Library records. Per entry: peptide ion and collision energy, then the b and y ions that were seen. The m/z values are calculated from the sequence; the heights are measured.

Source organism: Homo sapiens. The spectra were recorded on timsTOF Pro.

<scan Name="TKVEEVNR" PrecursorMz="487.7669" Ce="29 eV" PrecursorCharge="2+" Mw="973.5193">
<mz_values>873.479 745.384 646.315 517.273 458.261 329.218 230.150</mz_values>
<intensity_values>6.1 79.2 58.3 36.2 84.0 100.0 61.3</intensity_values>
<ann>"y7" "y6" "y5" "y4" "b4" "b3" "b2"</ann>
</scan>

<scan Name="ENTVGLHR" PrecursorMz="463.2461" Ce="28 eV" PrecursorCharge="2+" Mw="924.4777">
<mz_values>796.442 682.399 581.352 482.283 425.262 312.178</mz_values>
<intensity_values>4.0 41.0 42.7 100.0 7.8 19.2</intensity_values>
<ann>"y7" "y6" "y5" "y4" "y3" "y2"</ann>
</scan>

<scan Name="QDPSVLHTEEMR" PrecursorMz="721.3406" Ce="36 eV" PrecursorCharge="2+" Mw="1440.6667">
<mz_values>1313.615 1267.562 1198.589 1101.536 1014.504 915.435 802.351 665.292 640.330 564.245 341.146 244.093</mz_values>
<intensity_values>30.3 5.5 85.4 74.6 38.2 38.8 49.7 72.7 55.2 42.4 63.0 100.0</intensity_values>
<ann>"y11" "b11" "y10" "y9" "y8" "y7" "y6" "y5" "b6" "y4" "b3" "b2"</ann>
</scan>

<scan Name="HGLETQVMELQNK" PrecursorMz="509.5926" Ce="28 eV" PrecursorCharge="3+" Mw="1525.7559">
<mz_values>861.450 765.389 762.381 666.321 631.341 538.262 437.214</mz_values>
<intensity_values>4.2 45.6 40.5 21.5 41.4 40.1 100.0</intensity_values>
<ann>"y7" "b7" "y6" "b6" "y5" "b5" "b4"</ann>
</scan>

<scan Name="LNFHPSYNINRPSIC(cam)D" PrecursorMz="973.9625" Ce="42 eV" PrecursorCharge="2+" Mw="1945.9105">
<mz_values>1200.580 1086.537 974.472 973.453 861.388</mz_values>
<intensity_values>46.0 57.5 100.0 87.6 90.3</intensity_values>
<ann>"b10" "b9" "y8" "b8" "y7"</ann>
</scan>

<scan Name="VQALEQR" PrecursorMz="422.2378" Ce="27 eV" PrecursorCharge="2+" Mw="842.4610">
<mz_values>744.400 616.341 545.304 303.178 299.171</mz_values>
<intensity_values>63.9 100.0 48.2 83.3 25.1</intensity_values>
<ann>"y6" "y5" "y4" "y2" "b3"</ann>
</scan>

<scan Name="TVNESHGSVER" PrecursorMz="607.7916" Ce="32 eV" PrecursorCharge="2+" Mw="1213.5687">
<mz_values>1014.460 900.417 771.374 684.342 668.300 547.283 490.262 444.209</mz_values>
<intensity_values>52.9 69.6 85.3 100.0 69.6 89.2 77.4 64.7</intensity_values>
<ann>"y9" "y8" "y7" "y6" "b6" "y5" "y4" "b4"</ann>
</scan>

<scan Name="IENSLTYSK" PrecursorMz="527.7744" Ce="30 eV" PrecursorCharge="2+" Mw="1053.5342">
<mz_values>941.457 812.415 698.372 658.341 611.340 498.256 444.209 397.208</mz_values>
<intensity_values>53.9 100.0 47.1 26.9 57.2 41.8 12.5 36.1</intensity_values>
<ann>"y8" "y7" "y6" "b6" "y5" "y4" "b4" "y3"</ann>
</scan>

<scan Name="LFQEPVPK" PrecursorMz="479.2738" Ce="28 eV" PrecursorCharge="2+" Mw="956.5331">
<mz_values>844.456 697.388 569.329 440.287 389.218 244.166</mz_values>
<intensity_values>71.4 100.0 54.2 56.4 77.4 62.4</intensity_values>
<ann>"y7" "y6" "y5" "y4" "b3" "y2"</ann>
</scan>

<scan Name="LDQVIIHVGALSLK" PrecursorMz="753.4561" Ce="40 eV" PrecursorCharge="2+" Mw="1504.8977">
<mz_values>1246.715 1159.683 1149.735 1050.667 975.562 937.583 918.541 824.499 819.472 687.440 682.413 588.372 569.329 531.350 460.313 456.245 357.177 347.229 229.118</mz_values>
<intensity_values>28.2 49.7 13.6 44.1 26.0 100.0 32.8 92.7 47.5 84.8 33.3 56.5 46.9 39.6 93.8 66.7 81.3 65.0 48.6</intensity_values>
<ann>"b12" "b11" "y11" "y10" "b9" "y9" "b8" "y8" "b7" "y7" "b6" "y6" "b5" "y5" "y4" "b4" "b3" "y3" "b2"</ann>
</scan>

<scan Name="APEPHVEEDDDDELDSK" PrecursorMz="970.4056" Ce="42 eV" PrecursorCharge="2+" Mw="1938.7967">
<mz_values>1004.432 889.405 760.362 706.325 631.320 349.172 234.145</mz_values>
<intensity_values>34.0 66.0 35.9 74.8 62.2 83.5 100.0</intensity_values>
<ann>"b9" "b8" "b7" "y6" "b6" "y3" "y2"</ann>
</scan>

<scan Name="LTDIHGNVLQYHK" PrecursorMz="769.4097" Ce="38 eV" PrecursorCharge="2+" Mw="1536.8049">
<mz_values>1424.728 1323.680 1254.648 1095.569 1091.584 963.526 958.510 901.489 850.442 787.446 751.373 688.378 637.330 580.309 575.294 447.235 330.166 284.172</mz_values>
<intensity_values>41.4 49.3 35.0 87.8 47.1 72.1 75.0 33.6 15.7 65.7 43.6 44.3 57.9 47.1 39.3 57.9 80.7 100.0</intensity_values>
<ann>"y12" "y11" "b11" "y9" "b10" "b9" "y8" "y7" "b8" "y6" "b7" "y5" "b6" "b5" "y4" "y3" "b3" "y2"</ann>
</scan>

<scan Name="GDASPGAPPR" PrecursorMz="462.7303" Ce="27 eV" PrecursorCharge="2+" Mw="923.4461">
<mz_values>752.405 681.368 594.336 556.236 497.283 440.262 369.224</mz_values>
<intensity_values>25.0 20.0 100.0 32.3 52.7 20.3 17.0</intensity_values>
<ann>"y8" "y7" "y6" "b7" "y5" "y4" "y3"</ann>
</scan>

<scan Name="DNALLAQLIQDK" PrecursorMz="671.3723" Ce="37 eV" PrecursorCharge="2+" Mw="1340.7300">
<mz_values>1112.667 1041.630 928.546 839.462 815.462 744.425 616.366 598.320 503.282 414.198 390.198 301.114 262.140 230.077</mz_values>
<intensity_values>48.0 60.5 67.0 26.0 65.5 30.0 40.5 43.5 55.0 23.0 52.5 100.0 51.0 46.5</intensity_values>
<ann>"y10" "y9" "y8" "b8" "y7" "y6" "y5" "b6" "y4" "b4" "y3" "b3" "y2" "b2"</ann>
</scan>